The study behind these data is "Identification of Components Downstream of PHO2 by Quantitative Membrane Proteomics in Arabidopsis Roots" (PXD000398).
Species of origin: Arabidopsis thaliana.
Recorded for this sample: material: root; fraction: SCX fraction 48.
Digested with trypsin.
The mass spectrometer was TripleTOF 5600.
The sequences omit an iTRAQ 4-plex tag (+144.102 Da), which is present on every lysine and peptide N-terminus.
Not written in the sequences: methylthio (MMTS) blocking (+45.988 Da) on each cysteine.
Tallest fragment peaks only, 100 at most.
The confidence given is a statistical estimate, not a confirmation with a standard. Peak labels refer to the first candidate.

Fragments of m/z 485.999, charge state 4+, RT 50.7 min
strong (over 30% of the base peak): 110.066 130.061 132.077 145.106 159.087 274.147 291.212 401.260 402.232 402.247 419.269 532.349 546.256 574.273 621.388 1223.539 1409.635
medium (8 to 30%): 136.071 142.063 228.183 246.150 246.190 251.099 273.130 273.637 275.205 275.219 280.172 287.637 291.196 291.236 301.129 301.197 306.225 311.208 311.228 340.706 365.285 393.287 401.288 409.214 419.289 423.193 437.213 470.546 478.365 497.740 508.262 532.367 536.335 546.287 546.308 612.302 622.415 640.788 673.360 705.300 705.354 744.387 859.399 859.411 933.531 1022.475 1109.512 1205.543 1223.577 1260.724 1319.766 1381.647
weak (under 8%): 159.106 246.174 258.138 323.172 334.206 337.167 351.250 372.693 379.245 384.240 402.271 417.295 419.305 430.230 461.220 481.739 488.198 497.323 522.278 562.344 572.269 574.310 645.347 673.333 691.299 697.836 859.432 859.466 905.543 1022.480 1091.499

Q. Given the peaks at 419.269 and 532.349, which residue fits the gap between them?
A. It works out to 113.080, which fits leucine or isoleucine (L/I) (residue mass 113.084).

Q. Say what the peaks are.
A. b1 (274.147) | b3++ (287.637) | y1 (291.212) | b5++ (372.693) | y2-H2O (401.260) | y2-NH3 (402.247) | a2 (409.214) | y2 (419.269) | b2 (437.213) | parent-NH3++++ (481.739) | y3 (532.349) | b8-H2O++ (546.256) | a3 (546.287) | b3 (574.273) | a4 (645.347) | b4 (673.333) | b5 (744.387) | b6 (859.411) | b7 (1022.475) | b8-H2O (1091.499) | b8 (1109.512) | b9-H2O (1205.543) | b9 (1223.539) | b10 (1409.635)

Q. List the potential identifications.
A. EYHVADYSNWLQK [99%]

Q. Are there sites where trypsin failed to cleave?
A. None were missed.

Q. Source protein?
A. Tetraspanin-7 (TET7, Q9SUD4), residues 112 to 124 (other genes whose proteins hold it: 1).

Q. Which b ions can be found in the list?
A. b1, b2, b3, b4, b5, b6, b7, b8, b9 and b10.

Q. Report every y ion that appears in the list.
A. y1, y2 and y3.